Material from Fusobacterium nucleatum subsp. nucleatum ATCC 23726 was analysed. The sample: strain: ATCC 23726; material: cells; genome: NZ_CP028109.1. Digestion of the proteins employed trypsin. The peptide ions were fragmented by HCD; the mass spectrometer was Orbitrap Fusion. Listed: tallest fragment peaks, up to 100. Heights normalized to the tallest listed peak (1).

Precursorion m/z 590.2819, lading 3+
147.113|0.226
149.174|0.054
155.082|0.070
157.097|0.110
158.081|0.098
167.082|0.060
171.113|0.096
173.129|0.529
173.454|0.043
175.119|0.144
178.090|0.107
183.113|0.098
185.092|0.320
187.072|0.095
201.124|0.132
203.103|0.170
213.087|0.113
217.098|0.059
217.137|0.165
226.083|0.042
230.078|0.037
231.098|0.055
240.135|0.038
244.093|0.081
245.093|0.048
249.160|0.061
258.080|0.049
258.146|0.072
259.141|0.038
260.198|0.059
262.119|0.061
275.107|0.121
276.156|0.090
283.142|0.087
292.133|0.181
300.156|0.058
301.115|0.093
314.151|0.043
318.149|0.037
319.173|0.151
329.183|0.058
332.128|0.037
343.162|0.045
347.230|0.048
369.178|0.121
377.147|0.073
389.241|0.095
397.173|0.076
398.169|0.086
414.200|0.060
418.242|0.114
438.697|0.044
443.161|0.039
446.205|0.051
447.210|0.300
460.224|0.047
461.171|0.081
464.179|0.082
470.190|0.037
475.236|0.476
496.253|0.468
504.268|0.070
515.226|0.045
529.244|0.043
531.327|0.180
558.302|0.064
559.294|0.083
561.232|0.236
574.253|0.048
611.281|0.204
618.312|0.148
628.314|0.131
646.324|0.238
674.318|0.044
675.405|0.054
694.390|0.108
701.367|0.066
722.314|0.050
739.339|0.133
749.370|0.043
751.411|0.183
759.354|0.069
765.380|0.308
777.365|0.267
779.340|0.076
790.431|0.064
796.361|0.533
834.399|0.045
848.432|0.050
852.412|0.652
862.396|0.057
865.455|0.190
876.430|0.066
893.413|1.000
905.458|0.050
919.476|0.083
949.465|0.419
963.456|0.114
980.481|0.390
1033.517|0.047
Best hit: KAEMVSMVPGQDGYTR, 99%
Monoisotopic mass: 1767.8284 Da; Precursor mass error: -2.6 ppm; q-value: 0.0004; Protein: Large ribosomal subunit assembly factor BipA (typA, D5RAP1); Location: 423-438; Precursor neutral mass: 1767.824 Da; Residues the ladder does not order: K1-E3, G13-T15
Peaks accounted for:
y1: 175.119
b2-NH3: 183.113
y2-NH3: 259.141
internal PGQ: 283.142
internal GQD: 301.115
internal MVS: 318.149
b3: 329.183
internal AEM: 332.128
internal PGQD: 398.169
y8-NH3 2+: 438.697
y8 2+: 447.210
b4: 460.224
internal QDGY: 464.179
y4: 496.253
b5: 559.294
y5: 611.281
b6-H2O: 628.314
b6: 646.324
y6-NH3: 722.314
y6: 739.339
a7: 749.370
b7-H2O: 759.354
b7: 777.365
y7-NH3: 779.340
y7: 796.361
b8: 876.430
y8: 893.413
Probably mixed in: FNEDTNLSLK (2+), giving y1 147.113, y2 260.198, b2 262.119, y3 347.230, y6 675.405, y7 790.431, y8 919.476, y9 1033.517